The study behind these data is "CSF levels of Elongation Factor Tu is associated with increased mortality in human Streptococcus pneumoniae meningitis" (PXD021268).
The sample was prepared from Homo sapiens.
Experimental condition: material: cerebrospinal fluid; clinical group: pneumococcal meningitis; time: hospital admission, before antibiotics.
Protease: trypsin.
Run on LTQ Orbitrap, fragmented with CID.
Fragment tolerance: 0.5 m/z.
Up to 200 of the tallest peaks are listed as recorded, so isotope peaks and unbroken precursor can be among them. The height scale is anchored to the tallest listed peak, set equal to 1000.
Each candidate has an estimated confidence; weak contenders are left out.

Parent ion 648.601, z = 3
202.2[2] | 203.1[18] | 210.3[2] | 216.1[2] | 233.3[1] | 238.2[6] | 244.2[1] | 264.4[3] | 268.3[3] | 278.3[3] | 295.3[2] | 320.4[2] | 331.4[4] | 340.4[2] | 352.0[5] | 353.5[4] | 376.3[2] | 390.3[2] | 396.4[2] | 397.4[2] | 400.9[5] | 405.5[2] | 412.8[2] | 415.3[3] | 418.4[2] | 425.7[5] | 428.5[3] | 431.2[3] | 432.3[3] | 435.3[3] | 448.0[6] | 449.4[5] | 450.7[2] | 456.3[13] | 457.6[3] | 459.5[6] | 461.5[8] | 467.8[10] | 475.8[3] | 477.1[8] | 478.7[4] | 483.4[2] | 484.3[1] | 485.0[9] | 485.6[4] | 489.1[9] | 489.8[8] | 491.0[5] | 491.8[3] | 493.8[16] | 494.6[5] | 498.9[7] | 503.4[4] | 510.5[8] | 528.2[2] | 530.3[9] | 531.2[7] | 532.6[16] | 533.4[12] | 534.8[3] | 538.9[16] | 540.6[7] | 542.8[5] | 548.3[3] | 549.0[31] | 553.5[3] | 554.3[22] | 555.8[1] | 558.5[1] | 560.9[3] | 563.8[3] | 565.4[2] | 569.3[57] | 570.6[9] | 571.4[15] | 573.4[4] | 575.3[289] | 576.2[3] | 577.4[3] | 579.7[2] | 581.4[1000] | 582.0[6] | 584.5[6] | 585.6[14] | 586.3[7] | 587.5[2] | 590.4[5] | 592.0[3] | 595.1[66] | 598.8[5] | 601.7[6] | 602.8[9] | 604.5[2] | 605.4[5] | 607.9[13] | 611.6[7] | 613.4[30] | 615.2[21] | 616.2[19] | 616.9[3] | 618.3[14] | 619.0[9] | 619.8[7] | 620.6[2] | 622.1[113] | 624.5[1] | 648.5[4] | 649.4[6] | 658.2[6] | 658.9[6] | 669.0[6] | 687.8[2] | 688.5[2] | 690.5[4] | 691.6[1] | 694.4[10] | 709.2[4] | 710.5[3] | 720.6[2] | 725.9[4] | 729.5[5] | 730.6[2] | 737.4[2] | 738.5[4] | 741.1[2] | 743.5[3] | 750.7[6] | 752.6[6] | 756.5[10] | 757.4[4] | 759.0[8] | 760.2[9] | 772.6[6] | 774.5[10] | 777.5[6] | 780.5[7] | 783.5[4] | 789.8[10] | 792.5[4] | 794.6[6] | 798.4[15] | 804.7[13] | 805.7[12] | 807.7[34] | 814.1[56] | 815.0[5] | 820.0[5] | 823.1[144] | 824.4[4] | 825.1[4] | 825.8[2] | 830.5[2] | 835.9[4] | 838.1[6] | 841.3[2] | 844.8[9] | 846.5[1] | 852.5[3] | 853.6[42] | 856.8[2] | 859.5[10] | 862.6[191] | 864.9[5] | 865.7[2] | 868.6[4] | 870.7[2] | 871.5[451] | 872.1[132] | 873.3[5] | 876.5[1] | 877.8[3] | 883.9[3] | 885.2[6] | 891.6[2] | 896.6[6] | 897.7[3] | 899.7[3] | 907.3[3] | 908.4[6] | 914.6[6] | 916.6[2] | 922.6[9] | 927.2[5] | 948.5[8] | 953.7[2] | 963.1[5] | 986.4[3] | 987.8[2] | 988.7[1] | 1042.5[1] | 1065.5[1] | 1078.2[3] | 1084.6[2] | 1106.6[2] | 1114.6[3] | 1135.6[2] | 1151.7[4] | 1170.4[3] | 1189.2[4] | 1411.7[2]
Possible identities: {"TTPPMLDSDGSFFLYSK with a calcium ion in place of two protons (+37.947 Da) (unlocalised)": "low"}
Interpreted peaks:
613.4 a6
814.1 y14-H2O++
823.1 y14++
862.6 y15-H2O++
871.5 y15++